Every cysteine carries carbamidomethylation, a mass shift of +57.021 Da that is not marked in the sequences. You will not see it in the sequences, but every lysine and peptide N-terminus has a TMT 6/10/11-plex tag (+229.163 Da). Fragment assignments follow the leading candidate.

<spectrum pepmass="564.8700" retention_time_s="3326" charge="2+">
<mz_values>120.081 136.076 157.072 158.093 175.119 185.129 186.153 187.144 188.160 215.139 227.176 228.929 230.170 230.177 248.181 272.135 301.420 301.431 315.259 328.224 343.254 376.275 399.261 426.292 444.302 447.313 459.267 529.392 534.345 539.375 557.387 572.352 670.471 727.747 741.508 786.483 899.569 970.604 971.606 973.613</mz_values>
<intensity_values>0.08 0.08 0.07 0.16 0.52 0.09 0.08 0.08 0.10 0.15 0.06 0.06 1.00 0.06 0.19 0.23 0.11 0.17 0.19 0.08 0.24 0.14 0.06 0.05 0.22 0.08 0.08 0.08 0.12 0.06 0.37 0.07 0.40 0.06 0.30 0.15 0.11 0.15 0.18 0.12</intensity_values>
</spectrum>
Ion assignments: y1 +R (175.119), y4 +AVN (459.267), y5 +L (572.352), y7 +TI (786.483), b1 +L (343.254), b2 +T (444.302), b3 +I (557.387), b4 +L (670.471), b5 +A (741.508), y1-NH3 (158.093), y2-NH3 (272.135), b2-H2O (426.292), b3-H2O (539.375), a1 (315.259), a3 (529.392), internal LA (185.129), internal TI-CO (187.144), internal TI (215.139), internal IL (227.176), internal TIL (328.224), internal TILA (399.261), whole tag (230.170)
Peptide matches:
1) LTILAVNR (0.99)
Elemental formula: C48[13C]4H94N13[15N]O13
Calculated monoisotopic mass: 1127.7229 Da
Precursor mass error: +2.2 ppm
Explained intensity: 71%
Cleavages seen: 6 of 7
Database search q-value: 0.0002
Protein: Lysosomal-trafficking regulator (Lyst, P97412)
Position in protein: 2633-2640
Stretches of unproven order: V6-N7

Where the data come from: The specimen is from Mus musculus. Protein cleavage by trypsin. MS instrument: Q Exactive HF | fragmentation: HCD.